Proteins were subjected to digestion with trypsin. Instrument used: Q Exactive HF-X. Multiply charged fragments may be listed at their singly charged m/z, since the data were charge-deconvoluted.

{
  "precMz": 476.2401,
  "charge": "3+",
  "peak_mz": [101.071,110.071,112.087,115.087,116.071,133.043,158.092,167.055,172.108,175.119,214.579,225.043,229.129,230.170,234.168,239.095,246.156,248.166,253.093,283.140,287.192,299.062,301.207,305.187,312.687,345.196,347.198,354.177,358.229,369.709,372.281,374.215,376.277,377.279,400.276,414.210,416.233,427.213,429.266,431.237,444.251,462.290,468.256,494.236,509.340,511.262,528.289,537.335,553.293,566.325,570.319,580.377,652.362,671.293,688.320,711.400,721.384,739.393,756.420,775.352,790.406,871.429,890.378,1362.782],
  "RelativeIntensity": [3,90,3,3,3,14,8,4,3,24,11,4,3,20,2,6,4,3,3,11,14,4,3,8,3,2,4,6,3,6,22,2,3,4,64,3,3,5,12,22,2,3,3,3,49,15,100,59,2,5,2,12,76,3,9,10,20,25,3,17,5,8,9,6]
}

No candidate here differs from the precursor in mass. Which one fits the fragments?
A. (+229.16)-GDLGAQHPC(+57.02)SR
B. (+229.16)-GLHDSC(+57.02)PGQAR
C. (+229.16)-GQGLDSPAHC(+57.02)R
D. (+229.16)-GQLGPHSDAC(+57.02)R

B; (+229.16)-GLHDSC(+57.02)PGQAR. Matched b and y ions per candidate: 2 for A, 13 for B, 2 for C and 3 for D.

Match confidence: 0.99
What each peak is:
- 175.119: y1
- 246.156: y2
- 374.215: y3
- 431.237: y4
- 528.289: y5
- 688.320: y6
- 775.352: y7
- 890.378: y8
- 287.192: b1
- 400.276: b2
- 537.335: b3
- 652.362: b4
- 739.393: b5
- 158.092: y1-NH3
- 229.129: y2-NH3
- 414.210: y4-NH3
- 511.262: y5-NH3
- 671.293: y6-NH3
- 721.384: b5-H2O
- 372.281: a2
- 509.340: a3
- 711.400: a5
- 253.093: internal-HD
- 283.140: internal-PGQ
- 354.177: internal-PGQA
- 101.071: imm Q
- 110.071: imm H
- 112.087: imm R-NH3
- 133.043: imm C(cam)
- 230.170: intact tag